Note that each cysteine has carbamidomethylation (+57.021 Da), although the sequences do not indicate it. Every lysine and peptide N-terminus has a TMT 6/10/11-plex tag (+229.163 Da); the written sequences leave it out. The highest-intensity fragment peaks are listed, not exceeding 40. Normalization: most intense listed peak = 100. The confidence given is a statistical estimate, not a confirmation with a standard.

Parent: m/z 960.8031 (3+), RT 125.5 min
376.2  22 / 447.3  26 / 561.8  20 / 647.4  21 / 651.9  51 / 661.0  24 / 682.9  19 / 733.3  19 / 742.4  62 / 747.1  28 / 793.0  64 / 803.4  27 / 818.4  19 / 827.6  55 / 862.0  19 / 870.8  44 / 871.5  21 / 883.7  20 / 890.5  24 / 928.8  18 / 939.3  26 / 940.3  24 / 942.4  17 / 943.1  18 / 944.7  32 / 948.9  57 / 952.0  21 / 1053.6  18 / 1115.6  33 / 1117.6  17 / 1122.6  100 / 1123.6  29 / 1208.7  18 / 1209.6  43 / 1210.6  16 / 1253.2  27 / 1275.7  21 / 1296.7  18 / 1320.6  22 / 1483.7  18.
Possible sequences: {"GGSSDSGIDTTLYTSSPSCMSLAK": "90%"}
PTMs: only the fixed ones
Chemical formula: C114[13C]8H200N28[15N]2O45S2
Precursor mass error: -2.1 ppm
Backbone bonds with an ion: 10 of 23
Protein: Signal-induced proliferation-associated 1-like protein 3 (SIPA1L3, O60292)
Protein positions: 1304-1327
Order not fixed by the main ion series: G1-I8, D9-L12, S18-M20, S21-L22
Peaks accounted for: {"y1": 376.2, "y2": 447.3, "y4": 647.4, "y8": 1122.6, "y8²⁺": 561.8, "y9": 1209.6, "y10": 1296.7, "b8": 890.5, "b12": 1320.6, "b12²⁺": 661.0, "b13": 1483.7, "b13²⁺": 742.4, "b14²⁺": 793.0, "b17²⁺": 928.8, "b20²⁺": 1117.6, "b23²⁺": 1253.2, "y19-H2O²⁺": 1115.6, "b12-H2O²⁺": 651.9, "b13-H2O²⁺": 733.3, "b15-H2O²⁺": 827.6, "b16-H2O²⁺": 870.8, "b22-H2O²⁺": 1208.7, "y8 13C": 1123.6, "y9 13C": 1210.6}

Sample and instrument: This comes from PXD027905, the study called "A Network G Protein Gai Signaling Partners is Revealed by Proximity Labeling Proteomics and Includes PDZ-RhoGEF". Source species: Homo sapiens. Protease used: trypsin. Which instrument and fragmentation? Orbitrap Fusion and CID. Expect fragment mass errors of up to 0.5 m/z.